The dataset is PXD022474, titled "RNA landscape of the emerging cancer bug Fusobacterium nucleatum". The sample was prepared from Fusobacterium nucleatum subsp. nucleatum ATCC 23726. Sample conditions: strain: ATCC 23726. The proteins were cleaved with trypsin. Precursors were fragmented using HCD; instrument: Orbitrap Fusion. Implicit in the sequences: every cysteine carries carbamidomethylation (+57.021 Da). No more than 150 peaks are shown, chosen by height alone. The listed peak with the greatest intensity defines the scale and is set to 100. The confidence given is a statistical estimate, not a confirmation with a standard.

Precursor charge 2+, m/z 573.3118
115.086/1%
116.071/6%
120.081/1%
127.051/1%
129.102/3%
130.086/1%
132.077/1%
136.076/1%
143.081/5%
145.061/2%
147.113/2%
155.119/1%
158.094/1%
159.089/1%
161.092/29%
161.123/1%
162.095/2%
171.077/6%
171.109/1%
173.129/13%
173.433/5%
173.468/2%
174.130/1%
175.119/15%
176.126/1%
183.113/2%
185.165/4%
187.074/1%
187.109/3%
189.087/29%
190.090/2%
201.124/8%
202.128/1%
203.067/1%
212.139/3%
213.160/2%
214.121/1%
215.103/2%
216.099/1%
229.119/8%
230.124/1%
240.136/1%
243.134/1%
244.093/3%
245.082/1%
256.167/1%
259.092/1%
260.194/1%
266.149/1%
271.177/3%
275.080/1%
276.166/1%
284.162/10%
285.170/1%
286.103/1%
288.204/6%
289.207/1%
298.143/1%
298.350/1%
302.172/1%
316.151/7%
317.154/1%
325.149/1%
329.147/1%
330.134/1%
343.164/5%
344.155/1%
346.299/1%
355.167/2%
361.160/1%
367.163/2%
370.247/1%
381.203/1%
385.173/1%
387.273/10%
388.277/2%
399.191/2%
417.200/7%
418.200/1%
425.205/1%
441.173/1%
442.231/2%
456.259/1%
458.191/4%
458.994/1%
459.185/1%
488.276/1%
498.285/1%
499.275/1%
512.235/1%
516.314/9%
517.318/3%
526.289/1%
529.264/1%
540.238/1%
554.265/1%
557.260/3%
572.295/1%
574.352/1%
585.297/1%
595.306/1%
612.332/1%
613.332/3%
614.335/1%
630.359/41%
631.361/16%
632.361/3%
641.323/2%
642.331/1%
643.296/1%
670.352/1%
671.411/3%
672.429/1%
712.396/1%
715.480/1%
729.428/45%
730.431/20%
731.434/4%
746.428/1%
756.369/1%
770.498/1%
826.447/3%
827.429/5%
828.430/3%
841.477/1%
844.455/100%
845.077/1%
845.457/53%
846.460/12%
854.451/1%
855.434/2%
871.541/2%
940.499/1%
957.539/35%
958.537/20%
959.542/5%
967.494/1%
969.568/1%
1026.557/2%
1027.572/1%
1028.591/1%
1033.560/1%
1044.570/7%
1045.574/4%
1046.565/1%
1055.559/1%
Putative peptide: TSIDVNEVIR - 0.99
Modified residues: none; Monoisotopic mass: 1144.6088 Da; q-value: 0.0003; Source protein: DNA polymerase III, beta subunit (dnaN, D5RFT5); Location: 55-64; Species: Fusobacterium nucleatum; Neutral mass: 1144.609 Da; Residues whose order the peaks leave open: none
Ion assignments: y1-NH3 = 158.094 | a2 = 161.092 | a2 isotope = 162.095 | b2-H2O = 171.077 | internal SI-CO = 173.129 | internal SI-CO isotope = 174.130 | y1 = 175.119 | internal SI-H2O = 183.113 | internal VI-CO = 185.165 | internal DV-CO = 187.109 | b2 = 189.087 | b2 isotope = 190.090 | internal SI = 201.124 | internal SI isotope = 202.128 | internal VI = 213.160 | internal VN = 214.121 | internal DV = 215.103 | internal NE-CO = 216.099 | internal ID = 229.119 | internal ID isotope = 230.124 | internal NE = 244.093 | y2-NH3 = 271.177 | b3-H2O = 284.162 | y2 = 288.204 | y2 isotope = 289.207 | internal SID-H2O = 298.143 | b3 = 302.172 | internal SID = 316.151 | internal SID isotope = 317.154 | internal DVN = 329.147 | internal VNE = 343.164 | y3-NH3 = 370.247 | y3 = 387.273 | y3 isotope = 388.277 | b4-H2O = 399.191 | b4 = 417.200 | b4 isotope = 418.200 | internal IDVN = 442.231 | internal DVNE = 458.191 | y4 = 516.314 | y4 isotope = 517.318 | y5-NH3 = 613.332 | y5-NH3 isotope = 614.335 | y5 = 630.359 | y5 isotope = 631.361 | y5 2nd isotope = 632.361 | y6-NH3 = 712.396 | y6 = 729.428 | y6 isotope = 730.431 | y6 2nd isotope = 731.434 | y7-H2O = 826.447 | y7-NH3 = 827.429 | y7-NH3 isotope = 828.430 | y7 = 844.455 | y7 isotope = 845.457 | y7 2nd isotope = 846.460 | y8 = 957.539 | y8 isotope = 958.537 | y8 2nd isotope = 959.542 | y9-H2O = 1026.557 | y9 = 1044.570 | y9 isotope = 1045.574